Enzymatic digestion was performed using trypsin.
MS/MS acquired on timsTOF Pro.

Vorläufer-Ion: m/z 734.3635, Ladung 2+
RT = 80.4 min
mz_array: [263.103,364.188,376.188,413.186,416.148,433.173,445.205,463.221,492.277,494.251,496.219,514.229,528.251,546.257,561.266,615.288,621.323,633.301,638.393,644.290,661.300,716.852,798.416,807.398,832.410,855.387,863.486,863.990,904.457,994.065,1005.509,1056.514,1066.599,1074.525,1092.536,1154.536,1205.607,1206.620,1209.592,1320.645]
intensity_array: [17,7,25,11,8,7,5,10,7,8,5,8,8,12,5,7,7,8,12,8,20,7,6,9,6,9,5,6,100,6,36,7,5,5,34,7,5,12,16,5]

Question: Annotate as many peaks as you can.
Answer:
| m/z | ion |
|---|---|
| 492.277 | y4 |
| 621.323 | y5 |
| 807.398 | y6 |
| 904.457 | y7 |
| 1005.509 | y8 |
| 1092.536 | y9 |
| 1205.607 | y10 |
| 1320.645 | y11 |
| 263.103 | b2 |
| 376.188 | b3 |
| 463.221 | b4 |
| 494.251 | y8-H2O++ |
| 1074.525 | y9-H2O |
| 445.205 | b4-H2O |
| 546.257 | b5-H2O |
| 514.229 | internal TPWE |
| 661.300 | internal PWETF |

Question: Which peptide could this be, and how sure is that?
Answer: FDLSTPWETFPK
Confidence: 99%
Alternatives: none